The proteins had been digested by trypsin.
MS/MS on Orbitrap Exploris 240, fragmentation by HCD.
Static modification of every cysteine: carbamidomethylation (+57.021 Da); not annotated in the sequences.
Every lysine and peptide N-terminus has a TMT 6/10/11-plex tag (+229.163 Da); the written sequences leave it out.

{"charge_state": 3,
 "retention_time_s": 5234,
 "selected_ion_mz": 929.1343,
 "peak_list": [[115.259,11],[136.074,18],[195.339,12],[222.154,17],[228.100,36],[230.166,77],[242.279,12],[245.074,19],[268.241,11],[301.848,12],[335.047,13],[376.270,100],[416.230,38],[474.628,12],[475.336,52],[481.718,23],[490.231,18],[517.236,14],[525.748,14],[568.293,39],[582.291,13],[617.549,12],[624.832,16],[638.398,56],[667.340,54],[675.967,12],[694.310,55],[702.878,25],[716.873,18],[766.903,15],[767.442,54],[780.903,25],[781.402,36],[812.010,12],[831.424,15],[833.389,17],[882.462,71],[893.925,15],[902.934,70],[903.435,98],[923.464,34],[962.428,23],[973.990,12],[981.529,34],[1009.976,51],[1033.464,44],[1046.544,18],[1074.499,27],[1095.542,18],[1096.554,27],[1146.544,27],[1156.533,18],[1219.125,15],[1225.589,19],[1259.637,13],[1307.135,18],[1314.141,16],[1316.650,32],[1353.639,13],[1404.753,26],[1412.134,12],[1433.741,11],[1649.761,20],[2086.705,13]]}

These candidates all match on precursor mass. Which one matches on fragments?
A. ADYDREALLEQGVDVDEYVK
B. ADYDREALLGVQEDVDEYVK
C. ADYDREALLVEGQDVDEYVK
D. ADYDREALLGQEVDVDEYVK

Answer: B

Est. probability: 99%
Peak labels: 136.074 (immonium Y); 230.166 (intact tag); 245.074 (internal-ED); 376.270 (y1); 416.230 (b2); 475.336 (y2); 481.718 (b6-NH3 2+); 490.231 (b6 2+); 517.236 (b7-NH3 2+); 525.748 (b7 2+); 582.291 (b8 2+); 638.398 (y3); 667.340 (b10 2+); 694.310 (b4); 716.873 (b11 2+); 767.442 (y4); 780.903 (b12 2+); 781.402 (b12 2+ 13C); 833.389 (b5-NH3); 882.462 (y5); 893.925 (b14-H2O 2+); 902.934 (b14 2+); 903.435 (b14 2+ 13C); 923.464 (precursor-NH3 3+); 962.428 (b6-NH3); 981.529 (y6); 1009.976 (b16 2+); 1033.464 (b7-NH3); 1046.544 (y16 2+); 1074.499 (b17 2+); 1095.542 (y17-NH3 2+); 1096.554 (y7); 1146.544 (b8-NH3); 1225.589 (y8); 1259.637 (b9-NH3); 1316.650 (b10-NH3)